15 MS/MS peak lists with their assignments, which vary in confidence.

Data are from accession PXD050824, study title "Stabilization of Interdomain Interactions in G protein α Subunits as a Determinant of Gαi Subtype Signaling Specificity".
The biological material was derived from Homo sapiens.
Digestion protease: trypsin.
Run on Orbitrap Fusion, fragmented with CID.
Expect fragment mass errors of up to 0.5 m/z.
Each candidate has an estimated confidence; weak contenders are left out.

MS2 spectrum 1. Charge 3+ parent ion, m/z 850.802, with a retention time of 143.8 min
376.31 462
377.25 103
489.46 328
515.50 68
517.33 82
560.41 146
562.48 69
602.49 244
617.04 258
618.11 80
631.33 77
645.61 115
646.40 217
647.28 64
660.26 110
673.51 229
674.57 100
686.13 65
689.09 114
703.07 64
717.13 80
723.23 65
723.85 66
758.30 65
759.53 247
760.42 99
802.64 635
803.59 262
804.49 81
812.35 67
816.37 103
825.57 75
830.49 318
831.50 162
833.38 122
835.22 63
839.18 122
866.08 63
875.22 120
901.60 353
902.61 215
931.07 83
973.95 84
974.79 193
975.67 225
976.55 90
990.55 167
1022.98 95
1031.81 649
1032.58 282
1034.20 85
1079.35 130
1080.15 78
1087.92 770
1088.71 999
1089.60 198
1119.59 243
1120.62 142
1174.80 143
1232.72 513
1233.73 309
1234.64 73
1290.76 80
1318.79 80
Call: [TMT6plex]-TALMLAC[Carbamidomethyl]EIGSSN[Deamidated]AVEALIK[TMT6plex], 65%
Peaks accounted for:
- y1+, 376.31
- y1+ isotope, 377.25
- y2+, 489.46
- b3+, 515.50
- y3+, 602.49
- b9++, 617.04
- y10++, 631.33
- b10++, 645.61
- b4+, 646.40
- b4+ isotope, 647.28
- y11++, 660.26
- y4+, 673.51
- y4+ isotope, 674.57
- b11++, 689.09
- b5+, 759.53
- b5+ isotope, 760.42
- y5+, 802.64
- y5+ isotope, 803.59
- b14++, 825.57
- b6+, 830.49
- b6+ isotope, 831.50
- b15-H2O++, 866.08
- b15++, 875.22
- y6+, 901.60
- y6+ isotope, 902.61
- b7+, 990.55
- b18++, 1031.81
- b19++ or y8+, 1087.92
- b8+, 1119.59
- b8+ isotope, 1120.62
- y9+, 1174.80
- b9+, 1232.72
- b9+ isotope, 1233.73
- y11+, 1318.79

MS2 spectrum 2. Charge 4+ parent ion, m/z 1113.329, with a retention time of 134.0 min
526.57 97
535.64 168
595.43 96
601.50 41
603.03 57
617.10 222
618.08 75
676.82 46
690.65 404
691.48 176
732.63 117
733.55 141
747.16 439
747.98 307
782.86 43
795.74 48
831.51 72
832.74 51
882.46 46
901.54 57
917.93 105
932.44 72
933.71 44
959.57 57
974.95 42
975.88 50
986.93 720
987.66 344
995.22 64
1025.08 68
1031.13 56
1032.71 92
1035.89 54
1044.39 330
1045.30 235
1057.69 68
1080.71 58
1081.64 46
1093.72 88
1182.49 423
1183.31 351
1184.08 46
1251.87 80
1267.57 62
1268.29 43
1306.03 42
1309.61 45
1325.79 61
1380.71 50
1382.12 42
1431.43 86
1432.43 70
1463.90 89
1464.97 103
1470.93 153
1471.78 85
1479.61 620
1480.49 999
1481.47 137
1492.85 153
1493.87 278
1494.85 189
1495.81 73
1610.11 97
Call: [TMT6plex]-GTNVMVTHYFLPPDDAVPSDDDLGTVPDYNQLK[TMT6plex]K[TMT6plex] with an M+1 precursor, 80%
Peaks accounted for:
- b8++, 535.64
- b4+, 601.50
- b9++, 617.10
- b10++, 690.65
- b5+ or y8++, 732.63
- y2+, 733.55
- b11++, 747.16
- b12++, 795.74
- b6+, 831.51
- b14++, 901.54
- y12++, 917.93
- b7+, 932.44
- y23+++, 986.93
- y14++, 1032.71
- b17++, 1044.39
- y17++, 1182.49
- y6+, 1251.87
- y19++, 1267.57
- y8+, 1463.90
- y23++, 1479.61
- b11+, 1492.85
- b26++, 1493.87

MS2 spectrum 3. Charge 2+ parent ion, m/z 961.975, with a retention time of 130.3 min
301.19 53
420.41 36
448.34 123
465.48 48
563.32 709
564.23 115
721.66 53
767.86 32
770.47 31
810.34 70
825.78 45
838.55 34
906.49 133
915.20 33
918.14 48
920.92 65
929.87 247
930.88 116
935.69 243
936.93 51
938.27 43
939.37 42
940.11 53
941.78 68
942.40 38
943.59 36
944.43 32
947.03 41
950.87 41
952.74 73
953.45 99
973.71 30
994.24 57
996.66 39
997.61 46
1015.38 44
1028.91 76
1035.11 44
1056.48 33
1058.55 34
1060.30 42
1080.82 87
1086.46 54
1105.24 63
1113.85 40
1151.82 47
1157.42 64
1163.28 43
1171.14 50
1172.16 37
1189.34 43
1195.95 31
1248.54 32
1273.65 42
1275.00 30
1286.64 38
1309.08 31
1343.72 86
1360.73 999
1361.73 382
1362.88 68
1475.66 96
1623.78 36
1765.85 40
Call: [TMT6plex]-AFN[Deamidated]SSSFNSNTFLTR, 99%
Bonds covered: 6 of 14
Organism: Homo sapiens
Order not shown by the fragments: S5-N8, S9-N10, T11-R15
Peaks accounted for:
- b1+, 301.19
- a2+, 420.41
- b2+, 448.34
- b3+, 563.32
- b3+ isotope, 564.23
- y7+, 838.55
- y11+, 1273.65
- b10+, 1286.64
- y12-NH3+, 1343.72
- y12+, 1360.73
- y12+ isotope, 1361.73
- y13+, 1475.66

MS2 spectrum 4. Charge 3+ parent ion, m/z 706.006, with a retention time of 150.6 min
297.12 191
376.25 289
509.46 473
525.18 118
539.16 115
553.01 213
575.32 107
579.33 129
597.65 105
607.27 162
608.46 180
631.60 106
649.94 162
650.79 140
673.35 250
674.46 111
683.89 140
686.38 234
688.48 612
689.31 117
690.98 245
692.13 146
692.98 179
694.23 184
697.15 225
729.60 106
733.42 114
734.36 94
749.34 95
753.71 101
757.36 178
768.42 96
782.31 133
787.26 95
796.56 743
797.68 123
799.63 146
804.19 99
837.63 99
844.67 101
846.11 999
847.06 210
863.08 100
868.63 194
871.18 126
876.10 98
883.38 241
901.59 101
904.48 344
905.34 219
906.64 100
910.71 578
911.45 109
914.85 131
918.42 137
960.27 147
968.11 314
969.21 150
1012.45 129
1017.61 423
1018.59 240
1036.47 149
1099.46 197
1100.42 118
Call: [TMT6plex]-EVIDAFISEN[Deamidated]GWVEDY, 85%
Bonds covered: 11 of 15
Organism: Homo sapiens
Order not shown by the fragments: E1-D4, G11-W12
Peaks accounted for:
- y2+, 297.12
- b7++, 509.46
- y4+, 525.18
- b8++, 553.01
- b9-H2O++, 608.46
- b4+, 686.38
- b5+, 757.36
- y6+, 768.42
- b12++, 796.56
- b13++, 846.11
- y7+, 883.38
- b14-H2O++, 901.59
- b6+, 904.48
- b6+ isotope, 905.34
- b14++, 910.71
- b15++, 968.11
- y8+, 1012.45
- b7+, 1017.61
- b7+ isotope, 1018.59
- y9+, 1099.46
- y9+ isotope, 1100.42

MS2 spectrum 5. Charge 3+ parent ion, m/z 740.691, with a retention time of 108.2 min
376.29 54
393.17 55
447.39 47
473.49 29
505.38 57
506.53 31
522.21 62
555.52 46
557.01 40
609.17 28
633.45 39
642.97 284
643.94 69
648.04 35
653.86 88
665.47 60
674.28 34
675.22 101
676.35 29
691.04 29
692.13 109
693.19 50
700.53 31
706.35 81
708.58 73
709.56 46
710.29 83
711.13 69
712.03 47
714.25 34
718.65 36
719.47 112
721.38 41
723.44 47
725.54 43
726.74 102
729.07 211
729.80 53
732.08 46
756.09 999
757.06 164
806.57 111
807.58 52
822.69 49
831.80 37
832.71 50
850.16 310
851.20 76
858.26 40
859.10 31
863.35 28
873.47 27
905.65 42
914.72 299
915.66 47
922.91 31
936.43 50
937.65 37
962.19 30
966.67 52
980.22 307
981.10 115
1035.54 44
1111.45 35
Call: NFMESTPEPRPNEWEK[TMT6plex], 99%
Bonds covered: 8 of 15
Organism: Homo sapiens
Order not shown by the fragments: N1-F2, P7-E8, P9-W14
Peaks accounted for:
- y1+, 376.29
- b3+, 393.17
- y2+, 505.38
- b4+, 522.21
- b5+, 609.17
- y8++, 642.97
- y14+++, 653.86
- b6+, 710.29
- y10++, 756.09
- y11++, 806.57
- y12++, 850.16
- y13++, 914.72
- b15++, 922.91
- b8+, 936.43
- y14++, 980.22

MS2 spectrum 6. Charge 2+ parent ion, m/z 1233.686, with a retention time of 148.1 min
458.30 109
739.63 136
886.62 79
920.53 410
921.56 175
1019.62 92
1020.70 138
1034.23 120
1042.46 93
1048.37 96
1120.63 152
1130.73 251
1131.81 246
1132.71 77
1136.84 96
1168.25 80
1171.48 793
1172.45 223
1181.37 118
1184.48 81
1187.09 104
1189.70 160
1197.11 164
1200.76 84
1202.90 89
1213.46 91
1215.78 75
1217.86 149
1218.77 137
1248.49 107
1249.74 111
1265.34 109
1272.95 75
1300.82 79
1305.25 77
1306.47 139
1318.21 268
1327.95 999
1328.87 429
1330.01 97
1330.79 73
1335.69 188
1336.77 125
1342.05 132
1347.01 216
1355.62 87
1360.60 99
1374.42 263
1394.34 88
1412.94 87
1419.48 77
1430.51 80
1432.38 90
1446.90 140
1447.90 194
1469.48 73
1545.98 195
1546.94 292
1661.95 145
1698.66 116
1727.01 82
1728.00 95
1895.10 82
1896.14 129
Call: [TMT6plex]-EVLSFDVTQSPFFPVVLGVR with an M+1 precursor, 95% or [TMT6plex]-EVLSFDVTQ[Deamidated]SPFFPVVLGVR, 5%
Deamidation and a 13C precursor both add about 1 Da.
Bonds covered: 9 of 19
Organism: Homo sapiens
Order not shown by the fragments: E1-V2, S4-D6, P11-F12, P14-R20
Peaks accounted for for the leading candidate:
- b2+, 458.30
- y7+, 739.63
- y8+, 886.62
- b6+, 920.53
- b6+ isotope, 921.56
- b7+, 1019.62
- b8+, 1120.63
- y10+, 1130.73
- y11-NH3+, 1200.76
- y11+, 1217.86
- y11+ isotope, 1218.77
- b10+, 1335.69
- b10+ isotope, 1336.77
- y13+, 1446.90
- y14+, 1545.98
- b13+, 1727.01
- b13+ isotope, 1728.00
- y17+, 1895.10

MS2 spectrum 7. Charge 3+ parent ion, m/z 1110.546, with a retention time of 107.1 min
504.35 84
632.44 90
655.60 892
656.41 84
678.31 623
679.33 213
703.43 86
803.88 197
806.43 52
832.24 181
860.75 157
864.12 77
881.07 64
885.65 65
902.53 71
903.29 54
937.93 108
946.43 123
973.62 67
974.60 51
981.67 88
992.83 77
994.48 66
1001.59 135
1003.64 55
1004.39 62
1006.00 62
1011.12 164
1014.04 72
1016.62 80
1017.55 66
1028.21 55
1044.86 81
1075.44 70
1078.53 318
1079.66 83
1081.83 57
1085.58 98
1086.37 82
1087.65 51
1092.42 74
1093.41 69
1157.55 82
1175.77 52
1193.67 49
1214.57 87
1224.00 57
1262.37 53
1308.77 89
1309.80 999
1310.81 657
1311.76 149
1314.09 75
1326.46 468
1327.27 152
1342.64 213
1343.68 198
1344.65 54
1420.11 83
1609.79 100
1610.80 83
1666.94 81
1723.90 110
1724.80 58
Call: [TMT6plex]-DFGEPGPSSGN[Deamidated]GGGYGGPAQPPAAAQAAQQK[TMT6plex] with an M+1 precursor, 90%
Bonds covered: 13 of 30
Organism: Homo sapiens
Order not shown by the fragments: D1-E4, P5-S8, S9-Y15, P18-A19, P21-A23, Q26-A27, Q30-K31
Peaks accounted for:
- y2+, 504.35
- y3+, 632.44
- y11++, 655.60
- b4+, 678.31
- b4+ isotope, 679.33
- y4+, 703.43
- y15++, 832.24
- y16++, 860.75
- y6-NH3+, 885.65
- y6+, 902.53
- b19++, 946.43
- y7+, 973.62
- y7+ isotope, 974.60
- b20-H2O++, 1001.59
- b8+, 1016.62
- b8+ isotope, 1017.55
- y8+, 1044.86
- y23++, 1157.55
- y11+, 1309.80
- y11+ isotope, 1310.81
- y27++, 1326.46
- b15+, 1609.79
- b15+ isotope, 1610.80
- b16+, 1666.94
- b17+, 1723.90
- b17+ isotope, 1724.80

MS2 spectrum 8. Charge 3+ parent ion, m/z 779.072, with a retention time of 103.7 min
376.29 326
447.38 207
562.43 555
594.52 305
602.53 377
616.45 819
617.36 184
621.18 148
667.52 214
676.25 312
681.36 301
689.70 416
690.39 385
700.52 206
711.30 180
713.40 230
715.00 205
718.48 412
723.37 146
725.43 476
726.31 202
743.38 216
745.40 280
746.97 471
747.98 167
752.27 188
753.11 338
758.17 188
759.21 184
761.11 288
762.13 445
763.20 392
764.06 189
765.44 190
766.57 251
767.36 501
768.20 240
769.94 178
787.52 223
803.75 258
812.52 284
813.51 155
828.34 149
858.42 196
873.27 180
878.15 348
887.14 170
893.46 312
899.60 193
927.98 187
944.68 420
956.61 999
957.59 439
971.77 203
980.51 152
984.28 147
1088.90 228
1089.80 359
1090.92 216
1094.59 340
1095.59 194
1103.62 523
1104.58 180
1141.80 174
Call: [TMT6plex]-YQC[Carbamidomethyl]VISNHFGSSYSVK[TMT6plex] with an M+1 precursor, 99%
Bonds covered: 11 of 15
Organism: Homo sapiens
Order not shown by the fragments: Y1-C3, V4-I5, S14-V15
Peaks accounted for:
- y1+, 376.29
- y3+, 562.43
- b8++, 616.45
- y9++, 621.18
- b3+, 681.36
- b9++, 689.70
- b10++, 718.48
- y4+, 725.43
- y4+ isotope, 726.31
- b11++, 762.13
- y5+, 812.52
- y5+ isotope, 813.51
- b13++, 887.14
- b5+, 893.46
- y6+, 899.60
- y7+, 956.61
- y7+ isotope, 957.59
- b6+, 980.51
- b7+, 1094.59
- b7+ isotope, 1095.59
- y8+, 1103.62
- y8+ isotope, 1104.58

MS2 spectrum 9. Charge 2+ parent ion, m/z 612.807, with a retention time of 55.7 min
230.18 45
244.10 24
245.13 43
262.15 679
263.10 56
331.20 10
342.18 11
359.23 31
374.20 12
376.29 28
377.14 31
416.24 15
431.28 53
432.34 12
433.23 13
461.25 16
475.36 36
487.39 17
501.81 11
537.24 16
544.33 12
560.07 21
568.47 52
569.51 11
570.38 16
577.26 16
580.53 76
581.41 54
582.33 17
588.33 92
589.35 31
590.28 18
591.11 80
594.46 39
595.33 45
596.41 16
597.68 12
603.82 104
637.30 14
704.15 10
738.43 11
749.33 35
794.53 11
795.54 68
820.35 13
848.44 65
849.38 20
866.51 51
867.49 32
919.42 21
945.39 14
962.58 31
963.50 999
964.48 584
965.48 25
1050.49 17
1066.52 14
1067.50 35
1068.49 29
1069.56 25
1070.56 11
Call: [TMT6plex]-EGATPYN[Deamidated]SR, 99%
Bonds covered: 4 of 8
Organism: Homo sapiens
Order not shown by the fragments: G2-T4, P5-Y6, S8-R9
Peaks accounted for:
- y2-H2O+, 244.10
- y2-NH3+, 245.13
- y2+, 262.15
- b1+, 359.23
- y3+, 377.14
- b4+, 588.33
- b4+ isotope, 589.35
- p-H2O++, 603.82
- y8+, 866.51
- y8+ isotope, 867.49
- b7+, 963.50
- b7+ isotope, 964.48

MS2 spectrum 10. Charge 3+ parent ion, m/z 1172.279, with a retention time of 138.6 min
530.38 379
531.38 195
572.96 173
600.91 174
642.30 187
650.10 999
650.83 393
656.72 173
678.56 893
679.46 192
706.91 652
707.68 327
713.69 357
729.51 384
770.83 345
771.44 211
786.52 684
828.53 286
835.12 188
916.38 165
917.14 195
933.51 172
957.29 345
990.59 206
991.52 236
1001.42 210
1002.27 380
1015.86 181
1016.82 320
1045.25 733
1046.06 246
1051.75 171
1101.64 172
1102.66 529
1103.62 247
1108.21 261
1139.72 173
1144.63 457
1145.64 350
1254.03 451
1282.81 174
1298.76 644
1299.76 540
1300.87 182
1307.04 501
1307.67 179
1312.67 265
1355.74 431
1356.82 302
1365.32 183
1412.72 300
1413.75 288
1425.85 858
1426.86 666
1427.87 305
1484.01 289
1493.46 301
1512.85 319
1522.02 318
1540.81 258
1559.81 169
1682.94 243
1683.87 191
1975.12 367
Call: [TMT6plex]-ELEQVC[Carbamidomethyl]NPIISGLYQGAGGPGPGGFGAQGPK[TMT6plex] with an M+1 precursor, 90%
Bonds covered: 18 of 30
Organism: Homo sapiens
Order not shown by the fragments: E1-L2, E3-V5, C6-N7, P8-I9, G12-L13, G16-A17, P20-G21, P22-G23, A27-Q28, G29-K31
Peaks accounted for:
- y3+, 530.38
- y10++, 572.96
- y12++, 650.10
- y13++, 678.56
- y14++, 706.91
- y5+, 729.51
- y16++, 770.83
- y6+, 786.52
- b5+, 828.53
- y17++, 835.12
- y18++, 916.38
- y7+, 933.51
- y8+, 990.59
- y20++, 1001.42
- y21++, 1045.25
- b17++, 1051.75
- y22++, 1101.64
- b7+, 1102.66
- b7+ isotope, 1103.62
- y10+, 1144.63
- y10+ isotope, 1145.64
- y12+, 1298.76
- y12+ isotope, 1299.76
- b9+, 1312.67
- y13+, 1355.74
- y13+ isotope, 1356.82
- y14+, 1412.72
- y14+ isotope, 1413.75
- b10+, 1425.85
- b10+ isotope, 1426.86
- b28-H2O++ or y15+, 1484.01
- b11+, 1512.85
- y29++, 1522.02
- y16+, 1540.81
- b13+, 1682.94
- b13+ isotope, 1683.87

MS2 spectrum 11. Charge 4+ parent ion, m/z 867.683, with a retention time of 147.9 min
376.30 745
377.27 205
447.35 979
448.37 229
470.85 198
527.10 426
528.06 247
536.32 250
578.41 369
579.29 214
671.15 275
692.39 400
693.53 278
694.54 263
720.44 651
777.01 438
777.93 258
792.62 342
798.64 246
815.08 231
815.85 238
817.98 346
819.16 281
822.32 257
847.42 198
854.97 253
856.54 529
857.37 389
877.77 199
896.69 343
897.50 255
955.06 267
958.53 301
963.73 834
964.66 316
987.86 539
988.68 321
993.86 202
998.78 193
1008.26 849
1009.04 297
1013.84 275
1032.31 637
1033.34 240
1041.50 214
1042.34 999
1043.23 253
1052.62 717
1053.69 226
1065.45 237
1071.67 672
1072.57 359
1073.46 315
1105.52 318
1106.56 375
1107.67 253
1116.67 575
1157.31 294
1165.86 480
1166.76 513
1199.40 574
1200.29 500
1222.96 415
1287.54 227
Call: [TMT6plex]-LDLN[Deamidated]GNTLGEEGC[Carbamidomethyl]EQLQEVLEGFNMAK[TMT6plex], 60% or [TMT6plex]-LDLNGN[Deamidated]TLGEEGC[Carbamidomethyl]EQLQEVLEGFNMAK[TMT6plex], 20%
The fragments leave the site open.
Peaks accounted for for the leading candidate:
- y1+, 376.30
- y1+ isotope, 377.27
- y2+, 447.35
- y2+ isotope, 448.37
- b8++, 536.32
- y3+, 578.41
- y4+, 692.39
- y6+, 896.69
- b7+, 958.53
- b16++, 987.86
- y16++, 1041.50
- b8+, 1071.67
- b8+ isotope, 1072.57
- b19++, 1165.86
- y19++, 1199.40

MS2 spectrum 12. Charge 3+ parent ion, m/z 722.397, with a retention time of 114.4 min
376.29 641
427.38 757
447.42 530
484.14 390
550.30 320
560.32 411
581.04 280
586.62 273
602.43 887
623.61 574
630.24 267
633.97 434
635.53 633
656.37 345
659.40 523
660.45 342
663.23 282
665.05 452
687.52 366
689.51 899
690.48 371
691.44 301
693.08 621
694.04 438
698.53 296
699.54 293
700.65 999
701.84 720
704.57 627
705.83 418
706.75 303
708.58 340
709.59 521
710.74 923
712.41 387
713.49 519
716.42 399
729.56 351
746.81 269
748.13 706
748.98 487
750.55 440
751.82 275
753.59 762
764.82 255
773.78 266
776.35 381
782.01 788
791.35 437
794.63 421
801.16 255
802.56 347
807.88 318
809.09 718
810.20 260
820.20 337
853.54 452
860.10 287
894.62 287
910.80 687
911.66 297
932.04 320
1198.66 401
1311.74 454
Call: [TMT6plex]-LSSDAVTQITTESPEK[TMT6plex] with an M+1 precursor, 65%
Peaks accounted for:
- y1+, 376.29
- y3+, 602.43
- b10++, 623.61
- y4+, 689.51
- y4+ isotope, 690.48
- p-H2O+++, 716.42
- b13++, 782.01
- b6+, 802.56

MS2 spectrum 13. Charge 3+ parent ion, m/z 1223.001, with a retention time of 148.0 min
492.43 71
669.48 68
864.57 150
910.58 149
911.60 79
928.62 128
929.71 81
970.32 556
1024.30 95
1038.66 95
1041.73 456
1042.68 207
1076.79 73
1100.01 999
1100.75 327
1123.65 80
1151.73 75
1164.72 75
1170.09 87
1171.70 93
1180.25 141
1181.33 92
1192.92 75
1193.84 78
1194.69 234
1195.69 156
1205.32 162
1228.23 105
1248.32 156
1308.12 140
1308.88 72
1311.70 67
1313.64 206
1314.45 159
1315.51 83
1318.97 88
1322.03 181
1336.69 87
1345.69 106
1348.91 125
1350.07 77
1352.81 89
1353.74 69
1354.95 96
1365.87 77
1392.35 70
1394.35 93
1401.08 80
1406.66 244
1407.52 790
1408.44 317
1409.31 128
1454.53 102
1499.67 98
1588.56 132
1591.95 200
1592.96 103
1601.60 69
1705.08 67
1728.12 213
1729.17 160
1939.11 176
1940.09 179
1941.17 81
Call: [TMT6plex]-NVLITSALPYVN[Deamidated]NVPHLGNIIGC[Carbamidomethyl]VLSADVFAR, 50% or [TMT6plex]-NVLITSALPYVNN[Deamidated]VPHLGNIIGC[Carbamidomethyl]VLSADVFAR, 20%
The fragments leave the site open.
Peaks accounted for for the leading candidate:
- y4+, 492.43
- b4+, 669.48
- b7-H2O+, 910.58
- b7+, 928.62
- b7+ isotope, 929.71
- y18++, 970.32
- b17++, 1038.66
- b8+, 1041.73
- b8+ isotope, 1042.68
- y20++, 1076.79
- b20-H2O++, 1171.70
- y11+, 1194.69
- y11+ isotope, 1195.69
- b21-H2O++, 1228.23
- y24++, 1313.64
- b23++, 1345.69
- b11+, 1401.08
- y28++, 1499.67
- b28++, 1588.56
- y15+, 1591.95
- y15+ isotope, 1592.96
- y16+, 1705.08
- y18+, 1939.11
- y18+ isotope, 1940.09

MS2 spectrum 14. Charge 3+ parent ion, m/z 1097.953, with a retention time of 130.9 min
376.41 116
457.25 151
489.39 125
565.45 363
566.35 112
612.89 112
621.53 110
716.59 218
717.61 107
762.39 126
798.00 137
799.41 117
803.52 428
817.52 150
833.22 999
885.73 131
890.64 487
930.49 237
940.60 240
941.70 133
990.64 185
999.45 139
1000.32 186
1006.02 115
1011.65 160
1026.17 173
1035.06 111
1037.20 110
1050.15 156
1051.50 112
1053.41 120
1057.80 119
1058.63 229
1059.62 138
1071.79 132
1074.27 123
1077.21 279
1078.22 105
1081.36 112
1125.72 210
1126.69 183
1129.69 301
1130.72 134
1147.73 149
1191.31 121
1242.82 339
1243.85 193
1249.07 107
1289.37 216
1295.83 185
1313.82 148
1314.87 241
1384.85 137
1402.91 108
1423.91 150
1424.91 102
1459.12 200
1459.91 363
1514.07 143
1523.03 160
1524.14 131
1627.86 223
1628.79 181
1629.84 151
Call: [TMT6plex]-QTASVTLQAIAAQN[Deamidated]AAVQAVNAHSNILK[TMT6plex], 55% or [TMT6plex]-QTASVTLQAIAAQNAAVQ[Deamidated]AVNAHSNILK[TMT6plex], 25% or [TMT6plex]-QTASVTLQAIAAQ[Deamidated]NAAVQAVNAHSNILK[TMT6plex], 10%
The fragments leave the site open.
Organism: Homo sapiens
Peaks accounted for for the leading candidate:
- y1+, 376.41
- y2+, 489.39
- b9++, 565.45
- y4+, 716.59
- y4+ isotope, 717.61
- b6-H2O+, 799.41
- y5+, 803.52
- b6+, 817.52
- y14++, 833.22
- b16++, 885.73
- y15++, 890.64
- b7+, 930.49
- y6+, 940.60
- y6+ isotope, 941.70
- y7+, 1011.65
- b19++, 1035.06
- b8+, 1058.63
- b8+ isotope, 1059.62
- y8+, 1125.72
- y8+ isotope, 1126.69
- b9+, 1129.69
- b9+ isotope, 1130.72
- b10+, 1242.82
- b10+ isotope, 1243.85
- y10+, 1295.83
- b11+, 1313.82
- b12+, 1384.85
- y11+, 1423.91
- y11+ isotope, 1424.91
- b27++ or y27-H2O++, 1459.12
- y12+, 1523.03
- y12+ isotope, 1524.14
- b14+, 1627.86
- b14+ isotope, 1628.79

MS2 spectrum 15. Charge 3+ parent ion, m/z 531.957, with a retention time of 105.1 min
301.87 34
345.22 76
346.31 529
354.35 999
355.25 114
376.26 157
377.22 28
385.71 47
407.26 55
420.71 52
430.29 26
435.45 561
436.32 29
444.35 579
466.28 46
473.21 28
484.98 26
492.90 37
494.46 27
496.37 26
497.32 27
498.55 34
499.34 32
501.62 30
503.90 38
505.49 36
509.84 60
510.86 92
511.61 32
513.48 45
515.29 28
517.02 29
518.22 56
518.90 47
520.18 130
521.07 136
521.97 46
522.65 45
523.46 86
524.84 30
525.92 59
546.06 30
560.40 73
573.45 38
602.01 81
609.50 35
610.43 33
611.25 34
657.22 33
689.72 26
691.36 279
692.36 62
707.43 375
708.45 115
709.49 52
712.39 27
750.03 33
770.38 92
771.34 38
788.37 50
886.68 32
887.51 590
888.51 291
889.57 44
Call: [TMT6plex]-GDLDASVPSM[Oxidation]K[TMT6plex], 80%
Peaks accounted for:
- y4++, 354.35
- y1+, 376.26
- y1+ isotope, 377.22
- b7-H2O++, 435.45
- b7++, 444.35
- b3+, 515.29
- y2+, 523.46
- y4+, 707.43
- y4+ isotope, 708.45
- b6-H2O+, 770.38
- b6-H2O+ isotope, 771.34
- b6+, 788.37
- b7+, 887.51
- b7+ isotope, 888.51